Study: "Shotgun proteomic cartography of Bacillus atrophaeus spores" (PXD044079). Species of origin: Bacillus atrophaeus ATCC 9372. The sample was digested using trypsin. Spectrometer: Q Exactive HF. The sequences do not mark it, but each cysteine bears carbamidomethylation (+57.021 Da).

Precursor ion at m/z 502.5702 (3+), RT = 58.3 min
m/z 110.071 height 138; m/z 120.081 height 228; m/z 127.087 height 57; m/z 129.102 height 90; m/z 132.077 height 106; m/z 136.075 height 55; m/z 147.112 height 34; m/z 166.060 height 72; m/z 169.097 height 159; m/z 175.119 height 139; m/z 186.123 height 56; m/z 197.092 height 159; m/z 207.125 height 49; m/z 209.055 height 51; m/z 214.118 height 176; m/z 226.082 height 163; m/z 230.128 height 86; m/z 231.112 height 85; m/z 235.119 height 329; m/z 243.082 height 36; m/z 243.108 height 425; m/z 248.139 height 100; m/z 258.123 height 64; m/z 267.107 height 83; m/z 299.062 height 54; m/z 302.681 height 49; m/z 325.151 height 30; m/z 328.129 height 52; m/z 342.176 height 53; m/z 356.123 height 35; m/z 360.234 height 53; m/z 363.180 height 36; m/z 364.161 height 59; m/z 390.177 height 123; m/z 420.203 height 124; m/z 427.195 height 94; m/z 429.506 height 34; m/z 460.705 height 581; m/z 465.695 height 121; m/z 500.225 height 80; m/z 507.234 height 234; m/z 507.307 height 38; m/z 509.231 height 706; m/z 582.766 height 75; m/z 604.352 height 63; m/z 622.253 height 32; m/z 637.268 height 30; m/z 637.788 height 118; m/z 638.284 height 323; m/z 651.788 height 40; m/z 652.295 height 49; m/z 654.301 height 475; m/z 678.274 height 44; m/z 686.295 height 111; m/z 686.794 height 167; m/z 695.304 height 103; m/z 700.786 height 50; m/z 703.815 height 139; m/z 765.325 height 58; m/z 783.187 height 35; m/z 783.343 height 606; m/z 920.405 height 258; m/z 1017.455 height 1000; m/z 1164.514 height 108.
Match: VNQFPHEFSGGMR
ID confidence: almost certain, 99%
Alternatives: none close
Modifications: none; Formula: C66H96N20O19S; Monoisotopic mass: 1504.6881 Da; Precursor mass error: +0.4 ppm; Share of listed intensity explained: 76%; Organism: Bacillus atrophaeus; Neutral mass: 1504.689 Da
Fragment ions: 110.07 = immonium H; 120.08 = immonium F; 175.12 = y1+; 186.12 = a2+; 197.09 = b2-NH3+; 207.13 = internal-PH-CO; 214.12 = b2+; 235.12 = internal-PH; 243.11 = internal-NQ; 267.11 = internal-HE; 325.15 = b3-NH3+; 342.18 = b3+; 363.18 = y3+; 364.16 = internal-PHE; 390.18 = internal-NQF; 420.20 = y4+; 460.71 = y8++; 500.23 = y9-H2O++; 507.23 = y5+; 509.23 = y9++; 582.77 = y10++; 637.27 = y6-NH3+; 637.79 = y11-H2O++; 638.28 = y11-NH3++; 654.30 = y6+; 695.30 = y12-NH3++; 703.82 = y12++; 765.33 = y7-H2O+; 783.34 = y7+; 920.41 = y8+; 1017.46 = y9+; 1164.51 = y10+